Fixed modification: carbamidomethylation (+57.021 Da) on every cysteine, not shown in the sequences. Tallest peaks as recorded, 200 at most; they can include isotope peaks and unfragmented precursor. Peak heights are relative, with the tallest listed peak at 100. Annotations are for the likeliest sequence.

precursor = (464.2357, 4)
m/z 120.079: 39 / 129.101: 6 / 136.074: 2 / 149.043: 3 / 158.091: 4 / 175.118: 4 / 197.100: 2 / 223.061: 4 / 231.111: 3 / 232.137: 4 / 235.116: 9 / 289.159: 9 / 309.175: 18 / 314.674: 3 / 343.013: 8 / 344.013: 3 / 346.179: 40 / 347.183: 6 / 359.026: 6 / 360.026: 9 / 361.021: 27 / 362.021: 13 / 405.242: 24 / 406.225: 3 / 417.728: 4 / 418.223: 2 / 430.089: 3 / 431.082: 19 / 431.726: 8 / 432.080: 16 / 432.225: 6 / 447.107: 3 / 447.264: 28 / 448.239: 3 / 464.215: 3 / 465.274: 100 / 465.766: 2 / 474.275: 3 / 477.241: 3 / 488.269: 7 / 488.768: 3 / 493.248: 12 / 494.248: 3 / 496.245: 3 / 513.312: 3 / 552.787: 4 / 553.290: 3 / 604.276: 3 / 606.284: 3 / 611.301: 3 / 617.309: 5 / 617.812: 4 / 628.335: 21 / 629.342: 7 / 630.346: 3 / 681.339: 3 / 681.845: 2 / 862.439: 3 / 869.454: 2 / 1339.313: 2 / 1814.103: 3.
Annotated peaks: imm F at 120.079, y1-NH3 at 158.091, y1 at 175.118, y2 at 232.137, int(PH) at 235.116, y3 at 289.159, b5^2+ at 314.674, y4 at 346.179, y4 M+1 at 347.183, b7^2+ at 431.726, b7^2+ M+1 at 432.225, int(PHIE) at 477.241, b8^2+ at 488.269, b8^2+ M+1 at 488.768, y5 at 493.248, y5 M+1 at 494.248, b4 at 513.312, b9^2+ at 552.787, b9^2+ M+1 at 553.290, y6-NH3 at 604.276, int(PHIEE) at 606.284, b5-NH3 at 611.301, b10^2+ at 617.309, b10^2+ M+1 at 617.812, b5 at 628.335, b5 M+1 at 629.342, b5 M+2 at 630.346, b11^2+ at 681.339, b11^2+ M+1 at 681.845, b7 at 862.439
Ranking:
1) DRKLDPHIEEQFGGGR 99%
Modified residues: none
Chemical formula: C79H124N26O26
Calculated mass: 1852.9180 Da
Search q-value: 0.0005
Residues the ladder does not order: D1-L4, P6-H7

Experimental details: The proteins underwent trypsin digestion. Note that the data were acquired on Orbitrap Exploris 480 with HCD fragmentation.